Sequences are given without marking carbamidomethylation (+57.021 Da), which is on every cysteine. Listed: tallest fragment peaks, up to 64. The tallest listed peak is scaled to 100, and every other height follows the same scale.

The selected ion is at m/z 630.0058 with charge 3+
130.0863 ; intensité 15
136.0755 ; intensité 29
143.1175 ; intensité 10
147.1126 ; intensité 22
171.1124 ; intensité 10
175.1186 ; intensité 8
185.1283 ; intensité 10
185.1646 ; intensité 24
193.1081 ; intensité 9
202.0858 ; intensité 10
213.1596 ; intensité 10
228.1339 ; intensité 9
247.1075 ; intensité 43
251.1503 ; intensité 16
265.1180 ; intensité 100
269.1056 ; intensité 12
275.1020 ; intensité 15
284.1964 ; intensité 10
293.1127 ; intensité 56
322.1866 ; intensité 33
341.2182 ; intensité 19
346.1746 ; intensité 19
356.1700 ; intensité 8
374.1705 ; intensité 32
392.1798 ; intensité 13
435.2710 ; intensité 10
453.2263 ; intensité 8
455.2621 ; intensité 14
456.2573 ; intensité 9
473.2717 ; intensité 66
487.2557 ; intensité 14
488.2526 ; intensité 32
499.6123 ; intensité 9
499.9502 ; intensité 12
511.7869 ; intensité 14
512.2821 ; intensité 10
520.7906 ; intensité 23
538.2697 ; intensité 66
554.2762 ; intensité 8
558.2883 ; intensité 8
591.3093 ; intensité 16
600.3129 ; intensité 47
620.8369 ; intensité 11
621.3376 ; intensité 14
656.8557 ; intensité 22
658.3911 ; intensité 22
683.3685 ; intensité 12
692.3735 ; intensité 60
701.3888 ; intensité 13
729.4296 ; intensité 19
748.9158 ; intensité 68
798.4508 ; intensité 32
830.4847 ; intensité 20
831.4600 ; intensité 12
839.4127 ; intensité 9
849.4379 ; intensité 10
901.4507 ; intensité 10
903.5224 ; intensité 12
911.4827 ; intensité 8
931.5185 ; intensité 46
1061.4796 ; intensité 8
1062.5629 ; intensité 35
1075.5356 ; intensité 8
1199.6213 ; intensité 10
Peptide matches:
1. EYVIALHMTTAGKPTQK [0.99]
Elemental formula: C84H138N22O25S | Precursor mass error: +1.7 ppm | Bond coverage: 11 of 16 | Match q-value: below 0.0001
Peaks accounted for:
130.0863 ; intensité 15 y1-17
136.0755 ; intensité 29 imm(Y)
143.1175 ; intensité 10 ?
147.1126 ; intensité 22 y1
171.1124 ; intensité 10 ?
175.1186 ; intensité 8 ?
185.1283 ; intensité 10 int(IA)
185.1646 ; intensité 24 int(VI-28)
193.1081 ; intensité 9 ?
202.0858 ; intensité 10 ?
213.1596 ; intensité 10 int(VI)
228.1339 ; intensité 9 y4-18^2+
247.1075 ; intensité 43 ?
251.1503 ; intensité 16 int(LH)
265.1180 ; intensité 100 a2
269.1056 ; intensité 12 int(HM)
275.1020 ; intensité 15 b2-18
284.1964 ; intensité 10 int(VIA)
293.1127 ; intensité 56 b2
322.1866 ; intensité 33 int(ALH)
341.2182 ; intensité 19 ?
346.1746 ; intensité 19 ?
356.1700 ; intensité 8 ?
374.1705 ; intensité 32 b3-18
392.1798 ; intensité 13 b3
435.2710 ; intensité 10 int(IALH)
453.2263 ; intensité 8 int(ALHM)
455.2621 ; intensité 14 y4-18
456.2573 ; intensité 9 ?
473.2717 ; intensité 66 y4
487.2557 ; intensité 14 b4-18
488.2526 ; intensité 32 ?
499.6123 ; intensité 9 y14^3+
499.9502 ; intensité 12 y14^3+ isotope
511.7869 ; intensité 14 ?
512.2821 ; intensité 10 ?
520.7906 ; intensité 23 ?
538.2697 ; intensité 66 ?
554.2762 ; intensité 8 ?
558.2883 ; intensité 8 b5-18
591.3093 ; intensité 16 y11-18^2+
600.3129 ; intensité 47 y11^2+
620.8369 ; intensité 11 ?
621.3376 ; intensité 14 ?
656.8557 ; intensité 22 y12^2+
658.3911 ; intensité 22 y6
683.3685 ; intensité 12 y13-18^2+
692.3735 ; intensité 60 y13^2+
701.3888 ; intensité 13 ?
729.4296 ; intensité 19 y7
748.9158 ; intensité 68 y14^2+
798.4508 ; intensité 32 y15^2+
830.4847 ; intensité 20 ?
831.4600 ; intensité 12 ?
839.4127 ; intensité 9 ?
849.4379 ; intensité 10 ?
901.4507 ; intensité 10 ?
903.5224 ; intensité 12 ?
911.4827 ; intensité 8 ?
931.5185 ; intensité 46 y9
1061.4796 ; intensité 8 ?
1062.5629 ; intensité 35 y10
1075.5356 ; intensité 8 ?
1199.6213 ; intensité 10 y11

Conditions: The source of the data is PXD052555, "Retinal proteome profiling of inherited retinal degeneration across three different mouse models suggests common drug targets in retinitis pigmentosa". Taxon: Mus musculus. Sample conditions: material: retina; genotype: wild type; health: healthy; time: postnatal day 38; setting: dark rearing to postnatal day 28, then cyclic light rearing for 9 days; sex: female. Cleavage enzyme: trypsin. The fragmentation method was HCD, and the measurements were made on Q Exactive.